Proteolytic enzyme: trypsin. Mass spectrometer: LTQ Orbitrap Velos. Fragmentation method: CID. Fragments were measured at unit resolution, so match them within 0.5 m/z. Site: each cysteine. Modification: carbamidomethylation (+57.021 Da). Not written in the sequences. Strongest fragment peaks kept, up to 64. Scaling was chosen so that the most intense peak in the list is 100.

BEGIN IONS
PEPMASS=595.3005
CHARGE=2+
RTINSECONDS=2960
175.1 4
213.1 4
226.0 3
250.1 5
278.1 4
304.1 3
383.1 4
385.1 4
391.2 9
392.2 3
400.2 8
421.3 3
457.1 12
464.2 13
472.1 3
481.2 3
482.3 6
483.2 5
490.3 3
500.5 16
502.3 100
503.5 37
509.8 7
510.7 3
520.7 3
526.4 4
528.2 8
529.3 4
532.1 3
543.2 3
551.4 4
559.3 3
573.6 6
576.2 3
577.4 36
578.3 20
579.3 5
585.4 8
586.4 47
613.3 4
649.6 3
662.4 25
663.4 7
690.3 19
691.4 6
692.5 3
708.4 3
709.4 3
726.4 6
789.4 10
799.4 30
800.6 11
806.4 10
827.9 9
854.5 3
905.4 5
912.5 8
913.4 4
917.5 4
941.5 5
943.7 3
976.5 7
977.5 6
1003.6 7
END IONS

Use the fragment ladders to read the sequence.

The precursor is at m/z 595.3005, its charge is 2+, and its neutral mass is 1188.586 Da.

The y ladder begins at 19.018 (water plus a proton) and is read from the C-terminus:
y1 175.1: +156.1 = R
y2 304.1: +129.0 = E
y3 464.2: +160.1 = C(+57.02)
y4 577.4: +113.2 = L/I
y5 690.3: +112.9 = L/I
y6 789.4: +99.1 = V
y7 917.5: +128.1 = K/Q
How far from the last y ion to MH+? 272.1 = a stretch of undetermined residues

b ions read from the N-terminal end; the starting point is a proton (1.007):
b(n) 613.3: +612.3 = a stretch of undetermined residues
b(n) 726.4: +113.1 = L/I
MH+ less water exceeds the last b ion by 445.2, corresponding to a stretch of undetermined residues

Combined: [272.1 Da](K/Q)VLLCER. These steps give only the mass of each gap. Any L could be I.

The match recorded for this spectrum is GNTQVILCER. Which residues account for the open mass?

272.1 Da is GNT, whose residues add up to 272.112.
Calculated mass 1188.592 Da; observed 1188.586 Da.

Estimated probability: 99%
Fragment assignments: 586.4 [precursor-H2O²⁺], 577.4 [y4], 690.3 [y5], 464.2 [y3], 789.4 [y6], 509.8 [y8²⁺], 726.4 [b7], 691.4 [y5 M+1], 482.3 [b5-H2O], 383.1 [b4-H2O], 613.3 [b6], 917.5 [y7], 175.1 [y1], 559.3 [y4-H2O], 708.4 [b7-H2O], 304.1 [y2]